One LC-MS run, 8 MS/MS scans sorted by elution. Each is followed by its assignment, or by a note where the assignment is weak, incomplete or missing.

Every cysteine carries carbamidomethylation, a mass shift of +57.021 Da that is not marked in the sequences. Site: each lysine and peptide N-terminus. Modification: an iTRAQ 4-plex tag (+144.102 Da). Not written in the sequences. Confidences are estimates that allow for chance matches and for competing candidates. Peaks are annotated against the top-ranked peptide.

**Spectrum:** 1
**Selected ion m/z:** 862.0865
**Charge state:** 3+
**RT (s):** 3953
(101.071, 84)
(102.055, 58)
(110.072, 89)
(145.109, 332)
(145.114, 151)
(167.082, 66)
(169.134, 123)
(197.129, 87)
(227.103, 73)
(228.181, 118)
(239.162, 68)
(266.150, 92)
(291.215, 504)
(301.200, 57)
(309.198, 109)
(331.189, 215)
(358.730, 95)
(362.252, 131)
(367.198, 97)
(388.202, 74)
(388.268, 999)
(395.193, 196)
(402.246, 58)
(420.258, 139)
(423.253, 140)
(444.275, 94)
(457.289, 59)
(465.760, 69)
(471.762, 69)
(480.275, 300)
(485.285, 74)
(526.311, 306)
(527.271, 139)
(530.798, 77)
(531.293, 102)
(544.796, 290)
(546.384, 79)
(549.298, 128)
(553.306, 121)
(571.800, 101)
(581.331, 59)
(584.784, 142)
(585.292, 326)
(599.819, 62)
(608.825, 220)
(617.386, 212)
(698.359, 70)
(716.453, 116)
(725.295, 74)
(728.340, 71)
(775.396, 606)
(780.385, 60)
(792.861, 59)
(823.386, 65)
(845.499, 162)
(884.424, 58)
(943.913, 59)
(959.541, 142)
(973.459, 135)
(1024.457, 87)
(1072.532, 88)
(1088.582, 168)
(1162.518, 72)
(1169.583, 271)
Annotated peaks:
| m/z | ion |
|---|---|
| 775.396 | y5 |
| 291.215 | y1 |
| 145.109 | whole tag |
| 585.292 | y9-H3PO4++ |
| 480.275 | b6++ |
| 544.796 | b7++ |
| 1169.583 | y9-H3PO4 |
| 608.825 | b8++ |
| 617.386 | b3 |
| 1088.582 | b7 |
| 845.499 | b5 |
| 959.541 | b6 |
| 423.253 | b5++ |
| 420.258 | y2 |
| 973.459 | y7-H3PO4 |
| 549.298 | y3 |
| 169.134 | int PV-CO |
| 716.453 | b4 |
| 309.198 | b3++ |
| 531.293 | y3-H2O |
| 358.730 | b4++ |
| 266.150 | y3-H2O++ |
| 1072.532 | y8-H3PO4 |
| 197.129 | int PV |
| 101.071 | imm Q |
| 388.202 | y5++ |
| 227.103 | int EP |
| 471.762 | b6-NH3++ |
| 599.819 | b8-H2O++ |
| 102.055 | imm E |
| 402.246 | y2-H2O |
Putative peptide: AKEVENEQTPVS[+79.9663]EPEEEK
Reliability: confident, 99%
Could also be: n/a
Formula: C98[13C]9H175N25[15N]3O43P
Source protein: Band 4.1-like protein 2 (Epb41l2, O70318)

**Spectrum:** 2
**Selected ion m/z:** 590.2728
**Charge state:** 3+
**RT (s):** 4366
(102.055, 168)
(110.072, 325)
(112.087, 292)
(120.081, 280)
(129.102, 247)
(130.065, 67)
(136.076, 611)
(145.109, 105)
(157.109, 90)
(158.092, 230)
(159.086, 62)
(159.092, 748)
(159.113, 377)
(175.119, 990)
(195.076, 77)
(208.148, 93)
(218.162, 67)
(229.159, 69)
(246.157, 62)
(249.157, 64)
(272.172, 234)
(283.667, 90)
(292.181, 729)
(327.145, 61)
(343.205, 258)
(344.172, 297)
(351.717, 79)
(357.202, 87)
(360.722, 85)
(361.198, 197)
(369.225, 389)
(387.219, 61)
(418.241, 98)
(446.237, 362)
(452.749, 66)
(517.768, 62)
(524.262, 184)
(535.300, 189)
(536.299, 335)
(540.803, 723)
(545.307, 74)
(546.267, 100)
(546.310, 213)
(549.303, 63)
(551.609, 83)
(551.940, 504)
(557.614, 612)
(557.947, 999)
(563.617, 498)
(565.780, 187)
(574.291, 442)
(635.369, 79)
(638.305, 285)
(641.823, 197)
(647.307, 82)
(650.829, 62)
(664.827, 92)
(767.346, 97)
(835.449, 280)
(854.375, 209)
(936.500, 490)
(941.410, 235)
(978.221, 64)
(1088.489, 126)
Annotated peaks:
| m/z | ion |
|---|---|
| 557.947 | p-H3PO4+++ 13C |
| 175.119 | y1 |
| 159.092 | imm W |
| 292.181 | b4-H3PO4++ |
| 557.614 | p-H3PO4+++ |
| 136.076 | imm Y |
| 574.291 | b9-H3PO4++ |
| 344.172 | y2-NH3 |
| 112.087 | imm R-NH3 |
| 638.305 | y4 |
| 120.081 | imm F |
| 941.410 | y7 |
| 158.092 | y1-NH3 |
| 854.375 | y6 |
| 361.198 | y2 |
| 524.262 | y3 |
| 102.055 | imm E |
| 145.109 | whole tag |
| 767.346 | y5 |
| 157.109 | y1-H2O |
| 229.159 | b2++ |
| 452.749 | b7-H3PO4++ |
| 249.157 | b3-NH3++ |
Putative peptide: RRGS[+79.9663]FSSENYWR
Reliability: confident, 99%
Could also be: n/a
Formula: C71[13C]3H110N24[15N]O24P
Source protein: RNA demethylase ALKBH5 (Alkbh5, Q3TSG4)

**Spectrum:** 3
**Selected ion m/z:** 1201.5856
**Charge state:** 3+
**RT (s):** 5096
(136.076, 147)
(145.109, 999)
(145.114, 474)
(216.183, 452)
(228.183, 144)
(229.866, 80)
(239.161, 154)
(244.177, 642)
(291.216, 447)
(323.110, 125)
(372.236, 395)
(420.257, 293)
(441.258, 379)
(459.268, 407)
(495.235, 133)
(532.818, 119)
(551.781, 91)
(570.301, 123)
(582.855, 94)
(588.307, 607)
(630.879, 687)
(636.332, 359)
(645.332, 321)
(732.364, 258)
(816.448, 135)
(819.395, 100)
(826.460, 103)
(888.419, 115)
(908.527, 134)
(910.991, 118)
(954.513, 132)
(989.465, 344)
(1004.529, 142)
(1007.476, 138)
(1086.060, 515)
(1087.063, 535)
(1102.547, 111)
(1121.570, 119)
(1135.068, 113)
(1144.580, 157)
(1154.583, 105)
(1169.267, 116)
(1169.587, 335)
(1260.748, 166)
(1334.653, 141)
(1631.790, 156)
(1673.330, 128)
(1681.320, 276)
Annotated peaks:
| m/z | ion |
|---|---|
| 145.109 | whole tag |
| 630.879 | y8++ |
| 244.177 | b1 |
| 588.307 | b5 |
| 1086.060 | y18-H3PO4++ |
| 216.183 | a1 |
| 291.216 | y1 |
| 459.268 | b4 |
| 372.236 | b3 |
| 441.258 | b4-H2O |
| 636.332 | y4 |
| 989.465 | b10-H2O |
| 645.332 | b6 |
| 420.257 | y2 |
| 732.364 | b7 |
| 1260.748 | y8 |
| 136.076 | imm Y |
| 1004.529 | y17-H3PO4++ |
| 1334.653 | b13 |
| 1007.476 | b10 |
| 816.448 | y13-H3PO4++ |
| 908.527 | y5 |
| 570.301 | b5-H2O |
| 532.818 | y6++ |
| 888.419 | b9-H2O |
| 1102.547 | b11-H2O |
| 819.395 | b8 |
Putative peptide: VAGSEGSSSTLVDYTSTSSTGGS[+79.9663]PVRKSEEK
Reliability: probable, 85%
Could also be: VAGSEGSSSTLVDYTSTSS[+79.9663]TGGSPVRKSEEK (unlikely, 5%)
The site of the modification is ambiguous.
Formula: C138[13C]9H245N39[15N]3O60P
Source protein: E3 ubiquitin-protein ligase RBBP6 (Rbbp6, P97868)

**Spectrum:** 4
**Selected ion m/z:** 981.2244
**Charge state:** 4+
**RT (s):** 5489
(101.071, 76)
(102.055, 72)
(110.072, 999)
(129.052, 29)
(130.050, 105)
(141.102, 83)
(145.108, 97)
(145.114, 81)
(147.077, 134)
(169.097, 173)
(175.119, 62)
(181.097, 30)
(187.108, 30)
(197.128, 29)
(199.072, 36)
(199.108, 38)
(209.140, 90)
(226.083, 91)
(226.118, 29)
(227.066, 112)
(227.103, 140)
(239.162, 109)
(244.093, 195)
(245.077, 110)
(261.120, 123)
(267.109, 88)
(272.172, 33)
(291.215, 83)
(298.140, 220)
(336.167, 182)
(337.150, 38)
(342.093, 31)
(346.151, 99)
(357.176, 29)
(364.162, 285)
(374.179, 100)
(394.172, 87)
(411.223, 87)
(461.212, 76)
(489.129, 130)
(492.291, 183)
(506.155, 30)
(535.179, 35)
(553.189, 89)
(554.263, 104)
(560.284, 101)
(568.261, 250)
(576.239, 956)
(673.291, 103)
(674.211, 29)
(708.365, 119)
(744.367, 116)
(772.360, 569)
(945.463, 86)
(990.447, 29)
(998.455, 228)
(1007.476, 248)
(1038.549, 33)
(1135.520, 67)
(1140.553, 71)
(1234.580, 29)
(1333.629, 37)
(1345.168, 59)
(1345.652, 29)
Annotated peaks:
| m/z | ion |
|---|---|
| 110.072 | imm H |
| 576.239 | b4 |
| 772.360 | b6 |
| 364.162 | int PEH |
| 568.261 | b9++ |
| 1007.476 | y8 |
| 998.455 | b8 |
| 298.140 | int PAE |
| 492.291 | y3 |
| 169.097 | int PA |
| 227.103 | int PE |
| 708.365 | y5 |
| 744.367 | a6 |
| 673.291 | b5 |
| 560.284 | int PVPEH |
| 374.179 | b2 |
| 346.151 | int PEH-H2O |
| 145.108 | whole tag |
| 267.109 | int EH |
| 411.223 | int PAEL |
| 141.102 | int PA-CO |
| 461.212 | b3 |
| 101.071 | imm Q |
| 102.055 | imm E |
| 1135.520 | b9 |
| 199.108 | int PT |
| 1333.629 | y11 |
| 181.097 | int PT-H2O |
| 197.128 | int PV |
| 990.447 | y8-NH3 |
| 1234.580 | b10 |
| 226.118 | int QP |
Putative peptide: NDSDPVPEHVPAELPEEKTESPTQPSDTDKNS
Reliability: probable, 85%
Could also be: n/a
Formula: C157[13C]9H261N42[15N]3O64
Source protein: U3 small nucleolar RNA-associated protein 15 homolog (Utp15, Q8C7V3)

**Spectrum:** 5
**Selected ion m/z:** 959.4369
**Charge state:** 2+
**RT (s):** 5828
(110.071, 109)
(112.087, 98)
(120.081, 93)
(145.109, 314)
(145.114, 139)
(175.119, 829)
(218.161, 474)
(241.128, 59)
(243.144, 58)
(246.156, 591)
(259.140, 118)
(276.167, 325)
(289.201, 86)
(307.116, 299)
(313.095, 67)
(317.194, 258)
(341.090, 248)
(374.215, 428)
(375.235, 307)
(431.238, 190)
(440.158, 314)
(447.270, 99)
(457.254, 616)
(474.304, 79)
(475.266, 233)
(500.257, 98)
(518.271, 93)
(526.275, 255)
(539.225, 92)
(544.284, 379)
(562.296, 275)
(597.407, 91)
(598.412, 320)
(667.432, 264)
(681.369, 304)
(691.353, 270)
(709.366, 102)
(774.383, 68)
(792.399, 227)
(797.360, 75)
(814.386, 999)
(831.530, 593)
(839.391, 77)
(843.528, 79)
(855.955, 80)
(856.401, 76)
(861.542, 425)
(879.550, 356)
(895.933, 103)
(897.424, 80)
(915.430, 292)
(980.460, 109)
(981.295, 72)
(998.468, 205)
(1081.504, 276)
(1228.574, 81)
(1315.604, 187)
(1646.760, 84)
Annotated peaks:
| m/z | ion |
|---|---|
| 814.386 | y6 |
| 175.119 | y1 |
| 457.254 | b4-H2O |
| 246.156 | b1 |
| 218.161 | a1 |
| 374.215 | b3 |
| 544.284 | b5-H2O |
| 276.167 | y2 |
| 145.109 | whole tag |
| 440.158 | int PY[+79.9663]V |
| 375.235 | y3 |
| 681.369 | a6 |
| 915.430 | y7 |
| 562.296 | b5 |
| 691.353 | b6-H2O |
| 317.194 | b2 |
| 341.090 | int PY[+79.9663] |
| 475.266 | b4 |
| 792.399 | b7-CH4SO |
| 998.468 | y8-CH4SO |
| 259.140 | y2-NH3 |
| 709.366 | b6 |
| 447.270 | a4 |
| 112.087 | imm R-NH3 |
| 120.081 | imm F |
| 539.225 | int PY[+79.9663]VV |
| 289.201 | a2 |
| 897.424 | y7-H2O |
| 474.304 | y4 |
| 856.401 | b7 |
| 797.360 | y6-NH3 |
| 313.095 | int PY[+79.9663]-CO |
Putative peptide: TAGTSFM[+15.9949]M[+15.9949]TPY[+79.9663]VVTR
Reliability: confident, 98%
Could also be: n/a
Formula: C77[13C]3H129N19[15N]O28PS2

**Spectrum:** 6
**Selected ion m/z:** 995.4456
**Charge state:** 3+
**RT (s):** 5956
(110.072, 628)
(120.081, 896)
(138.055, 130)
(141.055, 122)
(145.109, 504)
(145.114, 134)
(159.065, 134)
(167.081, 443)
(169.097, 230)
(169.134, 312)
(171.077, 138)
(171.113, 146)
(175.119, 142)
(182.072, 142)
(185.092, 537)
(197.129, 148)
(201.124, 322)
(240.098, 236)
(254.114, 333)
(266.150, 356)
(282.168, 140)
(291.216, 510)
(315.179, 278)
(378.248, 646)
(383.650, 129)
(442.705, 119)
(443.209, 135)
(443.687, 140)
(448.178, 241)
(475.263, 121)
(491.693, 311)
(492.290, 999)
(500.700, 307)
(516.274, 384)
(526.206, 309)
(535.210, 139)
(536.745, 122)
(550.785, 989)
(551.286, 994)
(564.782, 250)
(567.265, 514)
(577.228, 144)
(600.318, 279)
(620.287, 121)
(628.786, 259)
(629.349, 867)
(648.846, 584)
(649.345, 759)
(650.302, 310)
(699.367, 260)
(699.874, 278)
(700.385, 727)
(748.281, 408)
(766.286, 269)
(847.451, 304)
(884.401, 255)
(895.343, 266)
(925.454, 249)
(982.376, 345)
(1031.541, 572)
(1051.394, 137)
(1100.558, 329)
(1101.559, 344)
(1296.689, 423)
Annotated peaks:
| m/z | ion |
|---|---|
| 492.290 | y3 |
| 551.286 | y9-H3PO4++ 13C |
| 550.785 | y9-H3PO4++ |
| 120.081 | imm F |
| 629.349 | y4 |
| 649.345 | y11-H3PO4++ 13C |
| 700.385 | y5 |
| 378.248 | y2 |
| 110.072 | imm H |
| 648.846 | y11-H3PO4++ |
| 1031.541 | y8 |
| 185.092 | int PS |
| 567.265 | b4-H3PO4 |
| 291.216 | y1 |
| 145.109 | whole tag |
| 167.081 | int PS-H2O |
| 1296.689 | y11-H3PO4 |
| 748.281 | b5-H2O |
| 516.274 | y8++ |
| 982.376 | b7-H2O |
| 1101.559 | y9-H3PO4 13C |
| 1100.558 | y9-H3PO4 |
| 201.124 | int TV |
| 169.134 | int PV-CO |
| 491.693 | b7-H2O++ |
| 500.700 | b7++ |
| 847.451 | y6 |
| 600.318 | y10-H3PO4++ |
| 315.179 | y4++ |
| 699.874 | y12-H3PO4++ 13C |
| 766.286 | b5 |
| 895.343 | b6-H2O |
| 699.367 | y12-H3PO4++ |
| 448.178 | b6-H2O++ |
| 197.129 | int PV |
| 282.168 | b1 |
| 535.210 | b8-H2O++ |
| 383.650 | b5++ |
| 475.263 | y3-NH3 |
Putative peptide: HSS[+79.9663]ETFSSTTTVTPVS[+79.9663]PSFAHNSK
Reliability: possible, 55%
Could also be: HS[+79.9663]SETFSSTTTVTPVS[+79.9663]PSFAHNSK (possible, 45%)
The site of the modification is ambiguous.
Source protein: Insulin receptor substrate 2 (Irs2, P81122)

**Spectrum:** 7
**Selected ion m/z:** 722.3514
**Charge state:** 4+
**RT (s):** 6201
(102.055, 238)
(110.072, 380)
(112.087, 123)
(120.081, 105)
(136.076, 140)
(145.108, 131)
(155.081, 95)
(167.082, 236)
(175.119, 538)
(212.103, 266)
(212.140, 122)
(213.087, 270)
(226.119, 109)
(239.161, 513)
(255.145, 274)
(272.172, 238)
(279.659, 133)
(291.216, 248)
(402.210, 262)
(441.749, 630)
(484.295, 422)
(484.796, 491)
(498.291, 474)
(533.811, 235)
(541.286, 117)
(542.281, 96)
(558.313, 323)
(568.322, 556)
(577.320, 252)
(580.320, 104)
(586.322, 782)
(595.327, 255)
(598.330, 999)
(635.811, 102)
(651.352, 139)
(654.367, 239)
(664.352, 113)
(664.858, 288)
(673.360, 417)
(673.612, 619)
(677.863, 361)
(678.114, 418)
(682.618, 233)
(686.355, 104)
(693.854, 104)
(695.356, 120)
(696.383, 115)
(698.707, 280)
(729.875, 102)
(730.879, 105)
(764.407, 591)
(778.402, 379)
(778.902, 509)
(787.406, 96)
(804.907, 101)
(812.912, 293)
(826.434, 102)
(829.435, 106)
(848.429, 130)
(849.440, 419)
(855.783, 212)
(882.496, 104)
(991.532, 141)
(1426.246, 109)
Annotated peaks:
| m/z | ion |
|---|---|
| 598.330 | y6 |
| 586.322 | y12-H3PO4++ |
| 441.749 | b7++ |
| 764.407 | y8-H3PO4 |
| 568.322 | b10-H3PO4++ |
| 175.119 | y1 |
| 778.902 | y16-H3PO4++ 13C |
| 498.291 | b8++ |
| 778.402 | y16-H3PO4++ |
| 558.313 | b4 |
| 255.145 | y2-NH3 |
| 212.103 | int PN |
| 402.210 | b3 |
| 654.367 | b5-NH3 |
| 102.055 | imm E |
| 272.172 | y2 |
| 533.811 | b9++ |
| 279.659 | b4++ |
| 145.108 | whole tag |
| 112.087 | imm R-NH3 |
| 541.286 | b4-NH3 |
| 580.320 | y6-H2O |
| 686.355 | y14-H3PO4++ |
| 882.496 | b7 |
| 729.875 | y15-H3PO4++ |
| 155.081 | int GP |
Putative peptide: AADRLPNLAS[+79.9663]PSAEGPPRPS[+79.9663]PGTAPR
Reliability: confident, 98%
Could also be: n/a
Formula: C114[13C]3H194N37[15N]O43P2
Source protein: Target of Myb1 membrane trafficking protein (Tom1, O88746)

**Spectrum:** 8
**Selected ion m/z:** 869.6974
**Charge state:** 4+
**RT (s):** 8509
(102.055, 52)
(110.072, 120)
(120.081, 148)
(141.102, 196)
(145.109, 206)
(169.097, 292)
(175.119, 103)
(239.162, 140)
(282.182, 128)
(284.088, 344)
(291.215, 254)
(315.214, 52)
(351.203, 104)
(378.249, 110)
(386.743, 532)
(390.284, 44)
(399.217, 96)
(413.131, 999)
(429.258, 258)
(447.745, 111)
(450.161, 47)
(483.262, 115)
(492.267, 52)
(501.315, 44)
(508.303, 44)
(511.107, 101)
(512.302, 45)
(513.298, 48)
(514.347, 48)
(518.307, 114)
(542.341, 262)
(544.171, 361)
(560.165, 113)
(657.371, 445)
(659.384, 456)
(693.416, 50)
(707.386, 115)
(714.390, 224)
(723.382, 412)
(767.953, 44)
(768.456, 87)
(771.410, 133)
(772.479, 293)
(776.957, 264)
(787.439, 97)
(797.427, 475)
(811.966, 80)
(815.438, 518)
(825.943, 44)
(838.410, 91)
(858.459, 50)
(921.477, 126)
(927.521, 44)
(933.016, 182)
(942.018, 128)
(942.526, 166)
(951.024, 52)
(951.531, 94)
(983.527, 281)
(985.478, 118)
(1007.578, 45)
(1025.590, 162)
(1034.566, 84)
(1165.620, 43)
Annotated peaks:
| m/z | ion |
|---|---|
| 386.743 | y5++ |
| 815.438 | b7 |
| 797.427 | b7-H2O |
| 657.371 | b5 |
| 772.479 | y5 |
| 169.097 | int PA |
| 983.527 | b9 |
| 776.957 | y12-H3PO4++ |
| 542.341 | b4 |
| 429.258 | b3 |
| 291.215 | y1 |
| 714.390 | b6 |
| 145.109 | whole tag |
| 141.102 | int PA-CO |
| 1025.590 | y8-H3PO4 |
| 120.081 | imm F |
| 282.182 | int PAL |
| 787.439 | a7 |
| 951.531 | y16-H3PO4++ 13C |
| 102.055 | imm E |
| 951.024 | y16-H3PO4++ |
| 315.214 | b2 |
| 513.298 | y8-H3PO4++ |
| 514.347 | a4 |
| 1007.578 | y17-H3PO4++ |
| 501.315 | y3-H2O |
| 825.943 | y12++ |
| 390.284 | y2 |
Putative peptide: GLNLDGTPALS[+79.9663]TLGGFSPASKPSS[+79.9663]PREVK
Reliability: possible, 50%
Could also be: GLNLDGTPALST[+79.9663]LGGFSPASKPSS[+79.9663]PREVK (unlikely, 25%); GLNLDGTPALSTLGGFS[+79.9663]PASKPSS[+79.9663]PREVK (unlikely, 15%)
The site of the modification is ambiguous.
Source protein: Cyclin-L1 (Ccnl1, Q52KE7)

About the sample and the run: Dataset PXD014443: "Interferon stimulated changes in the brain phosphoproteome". Sampled organism(s): Mus musculus. Experimental condition: material: primary astrocytes; extract: singly phosphorylated peptides; fraction: 2. Peptides were produced with trypsin as the protease. Spectrometer: Q Exactive.